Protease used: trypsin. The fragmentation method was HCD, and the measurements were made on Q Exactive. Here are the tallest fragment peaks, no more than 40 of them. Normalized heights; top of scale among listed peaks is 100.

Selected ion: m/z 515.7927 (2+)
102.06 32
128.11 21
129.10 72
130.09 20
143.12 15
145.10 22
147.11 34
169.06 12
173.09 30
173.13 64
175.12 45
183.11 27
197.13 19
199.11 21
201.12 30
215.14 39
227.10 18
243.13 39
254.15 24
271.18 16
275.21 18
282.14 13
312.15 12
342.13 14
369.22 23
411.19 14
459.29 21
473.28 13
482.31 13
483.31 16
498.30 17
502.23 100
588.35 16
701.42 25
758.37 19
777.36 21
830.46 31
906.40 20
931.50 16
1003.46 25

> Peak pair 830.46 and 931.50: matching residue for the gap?
Here the gap is 101.04, a match for threonine (T) with its residue mass of 101.05.

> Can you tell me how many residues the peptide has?
9 residues in total.

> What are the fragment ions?
147.11 [y1], 459.29 [y4], 701.42 [y6], 830.46 [y7], 931.50 [y8], 201.12 [b2], 129.10 [y1-H2O], 130.09 [y1-NH3], 183.11 [b2-H2O], 312.15 [b3-H2O], 173.13 [a2], 102.06 [immonium E]

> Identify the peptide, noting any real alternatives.
VTELEAQLK
Posterior probability: 0.99